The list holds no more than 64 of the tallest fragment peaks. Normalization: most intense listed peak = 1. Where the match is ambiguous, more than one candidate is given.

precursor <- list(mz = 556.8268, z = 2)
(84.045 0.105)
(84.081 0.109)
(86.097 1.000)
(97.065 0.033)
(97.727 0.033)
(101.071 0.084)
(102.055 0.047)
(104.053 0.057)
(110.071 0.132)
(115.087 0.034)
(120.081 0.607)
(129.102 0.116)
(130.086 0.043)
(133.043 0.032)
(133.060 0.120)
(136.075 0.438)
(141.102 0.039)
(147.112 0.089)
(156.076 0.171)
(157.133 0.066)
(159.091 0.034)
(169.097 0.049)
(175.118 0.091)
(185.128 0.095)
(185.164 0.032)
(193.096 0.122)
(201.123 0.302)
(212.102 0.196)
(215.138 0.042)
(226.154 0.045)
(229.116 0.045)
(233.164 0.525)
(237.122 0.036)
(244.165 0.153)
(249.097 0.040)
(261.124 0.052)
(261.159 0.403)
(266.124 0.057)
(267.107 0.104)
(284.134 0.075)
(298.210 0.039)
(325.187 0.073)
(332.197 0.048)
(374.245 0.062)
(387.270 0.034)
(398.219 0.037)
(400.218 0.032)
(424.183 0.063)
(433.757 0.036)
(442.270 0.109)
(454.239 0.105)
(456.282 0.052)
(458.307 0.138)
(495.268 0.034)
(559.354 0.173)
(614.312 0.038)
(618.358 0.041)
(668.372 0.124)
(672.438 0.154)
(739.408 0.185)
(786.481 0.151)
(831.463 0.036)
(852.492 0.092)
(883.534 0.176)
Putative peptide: LFIALTGLQH
Posterior probability: 0.99
Other contenders: none in contention
Formula: C53H85N13O13
Monoisotopic mass: 1111.6390 Da
Share of listed intensity explained: 53%
Bonds covered: 6 of 9
Neutral mass: 1111.639 Da
Termini: one end was not made by the enzyme
Residues the ladder does not order: L1-F2, L5-T6, G7-L8
Matched peaks: Imm-Q-NH3 84.05 | Imm-L/I 86.10 | Imm-Q 101.07 | Imm-H 110.07 | Imm-F 120.08 | y1 156.08 | int(IA-CO) 157.13 | int(IA) 185.13 | int(LT) 215.14 | a2 233.16 | b2 261.16 | y2-H2O 266.12 | y2-NH3 267.11 | y2 284.13 | int(IAL) 298.21 | int(FIA) 332.20 | b3 374.25 | int(TGLQ) 400.22 | y4 454.24 | y6 668.37 | y7 739.41 | y8 852.49

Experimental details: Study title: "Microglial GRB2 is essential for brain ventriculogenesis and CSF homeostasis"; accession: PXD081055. The sample derives from Mus musculus. Sample details: material: whole brain; genotype: wild type (Grb2 fl/fl control). The proteins were cleaved with trypsin. Data were collected with HCD fragmentation on Q Exactive Plus.